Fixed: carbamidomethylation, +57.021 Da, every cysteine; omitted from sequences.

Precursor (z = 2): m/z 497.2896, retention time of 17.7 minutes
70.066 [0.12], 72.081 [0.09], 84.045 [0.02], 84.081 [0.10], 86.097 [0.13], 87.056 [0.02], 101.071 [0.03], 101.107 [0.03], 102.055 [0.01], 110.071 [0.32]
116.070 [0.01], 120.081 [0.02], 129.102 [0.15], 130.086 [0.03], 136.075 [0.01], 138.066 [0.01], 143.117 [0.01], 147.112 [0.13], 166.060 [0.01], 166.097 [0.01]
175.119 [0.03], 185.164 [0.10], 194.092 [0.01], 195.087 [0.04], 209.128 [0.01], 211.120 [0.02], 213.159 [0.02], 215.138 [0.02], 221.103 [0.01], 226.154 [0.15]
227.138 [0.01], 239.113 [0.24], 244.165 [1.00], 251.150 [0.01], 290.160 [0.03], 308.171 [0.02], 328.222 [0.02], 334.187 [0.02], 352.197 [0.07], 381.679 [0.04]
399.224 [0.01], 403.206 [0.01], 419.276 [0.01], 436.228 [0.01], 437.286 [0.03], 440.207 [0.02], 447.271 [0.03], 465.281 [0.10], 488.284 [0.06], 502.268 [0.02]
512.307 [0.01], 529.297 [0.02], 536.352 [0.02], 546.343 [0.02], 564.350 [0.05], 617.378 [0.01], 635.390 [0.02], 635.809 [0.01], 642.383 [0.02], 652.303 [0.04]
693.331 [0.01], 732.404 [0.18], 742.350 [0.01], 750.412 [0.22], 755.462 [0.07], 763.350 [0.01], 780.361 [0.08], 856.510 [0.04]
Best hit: HTLIVADPK
ID confidence: 0.99
Other possibilities: none close
Mass error: -0.8 ppm
Matched intensity: 86%
Cleavages seen: 8 of 8
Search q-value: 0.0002
Ions assigned: 70.066 imm. P, 72.081 imm. V, 84.081 imm. K-NH3, 86.097 imm. L/I, 101.107 imm. K, 110.071 imm. H, 129.102 y1-H2O, 130.086 y1-NH3, 147.112 y1, 185.164 internal-IV-CO, 211.120 a2, 213.159 internal-IV, 215.138 internal-TL, 221.103 b2-H2O, 226.154 y2-H2O, 227.138 y2-NH3, 239.113 b2, 244.165 y2, 328.222 internal-TLI, 334.187 b3-H2O, 352.197 b3, 399.224 internal-IVAD, 437.286 a4, 447.271 b4-H2O, 465.281 b4, 488.284 parent-H2O++, 529.297 y5, 536.352 a5, 546.343 b5-H2O, 564.350 b5, 617.378 b6-H2O, 635.390 b6, 642.383 y6, 732.404 b7-H2O, 750.412 b7, 755.462 y7, 856.510 y8

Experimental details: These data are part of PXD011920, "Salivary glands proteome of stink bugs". Sample conditions: material: salivary glands (mature females); extract: soluble protein, trypsin digest. Proteins were digested with trypsin. The spectra were recorded on Q Exactive Plus.